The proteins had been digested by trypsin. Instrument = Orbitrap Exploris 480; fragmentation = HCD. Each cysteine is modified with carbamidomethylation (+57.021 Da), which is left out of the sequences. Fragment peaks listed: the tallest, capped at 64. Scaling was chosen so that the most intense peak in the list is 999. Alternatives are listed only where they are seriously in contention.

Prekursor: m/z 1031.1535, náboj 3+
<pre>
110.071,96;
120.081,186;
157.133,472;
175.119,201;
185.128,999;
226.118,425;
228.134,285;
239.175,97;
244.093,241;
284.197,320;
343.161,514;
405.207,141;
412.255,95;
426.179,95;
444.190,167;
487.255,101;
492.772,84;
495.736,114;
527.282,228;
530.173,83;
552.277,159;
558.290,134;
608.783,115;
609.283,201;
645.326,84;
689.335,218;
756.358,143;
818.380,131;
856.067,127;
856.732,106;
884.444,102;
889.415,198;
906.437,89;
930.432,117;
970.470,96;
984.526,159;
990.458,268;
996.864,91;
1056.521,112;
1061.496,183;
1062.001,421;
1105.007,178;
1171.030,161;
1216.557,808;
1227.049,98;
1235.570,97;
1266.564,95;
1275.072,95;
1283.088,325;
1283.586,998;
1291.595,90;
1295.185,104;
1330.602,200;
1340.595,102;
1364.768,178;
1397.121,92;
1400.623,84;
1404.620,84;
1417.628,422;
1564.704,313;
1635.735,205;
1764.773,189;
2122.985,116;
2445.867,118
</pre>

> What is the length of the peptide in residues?
It contains 27 residues.

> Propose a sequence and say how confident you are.
* ALVQDPQMSPFLEAFSNPETAEHFTER: 99%

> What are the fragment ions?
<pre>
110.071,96 [immonium H];
120.081,186 [immonium F];
157.133,472 [a2];
175.119,201 [y1];
185.128,999 [b2];
226.118,425 [PQ internal];
228.134,285 [VQ internal];
239.175,97 [unassigned];
244.093,241 [QD internal];
284.197,320 [b3];
343.161,514 [VQD internal];
405.207,141 [y3];
412.255,95 [b4];
426.179,95 [unassigned];
444.190,167 [PQMS internal];
487.255,101 [PFLE internal];
492.772,84 [unassigned];
495.736,114 [y8(2+)];
527.282,228 [b5];
530.173,83 [unassigned];
552.277,159 [y4];
558.290,134 [PFLEA internal];
608.783,115 [y10(2+)];
609.283,201 [unassigned];
645.326,84 [unassigned];
689.335,218 [y5];
756.358,143 [unassigned];
818.380,131 [y6];
856.067,127 [unassigned];
856.732,106 [unassigned];
884.444,102 [unassigned];
889.415,198 [y7];
906.437,89 [unassigned];
930.432,117 [y16-H2O(2+)];
970.470,96 [b9];
984.526,159 [unassigned];
990.458,268 [y8];
996.864,91 [unassigned];
1056.521,112 [unassigned];
1061.496,183 [y18(2+)];
1062.001,421 [y18(2+) isotope];
1105.007,178 [y19(2+)];
1171.030,161 [unassigned];
1216.557,808 [y10];
1227.049,98 [unassigned];
1235.570,97 [unassigned];
1266.564,95 [unassigned];
1275.072,95 [unassigned];
1283.088,325 [y22(2+)];
1283.586,998 [unassigned];
1291.595,90 [unassigned];
1295.185,104 [unassigned];
1330.602,200 [y11];
1340.595,102 [y23(2+)];
1364.768,178 [unassigned];
1397.121,92 [unassigned];
1400.623,84 [y12-NH3];
1404.620,84 [y24(2+)];
1417.628,422 [y12];
1564.704,313 [y13];
1635.735,205 [y14];
1764.773,189 [y15];
2122.985,116 [unassigned];
2445.867,118 [unassigned]
</pre>

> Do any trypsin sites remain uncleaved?
None were missed.

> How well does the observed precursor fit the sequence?
Compared with the calculated m/z (1031.1537), the error amounts to -0.2 ppm.

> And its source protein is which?
Thioredoxin reductase (HID58_013257, A0ABQ8E3F7, Brassica napus), residues 126 to 152 (not unique: other genes encoding it, 3).

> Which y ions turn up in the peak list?
y1, y3, y4, y5, y6, y7, y8, y10, y11, y12, y13, y14, y15, y18, y19, y22, y23 and y24.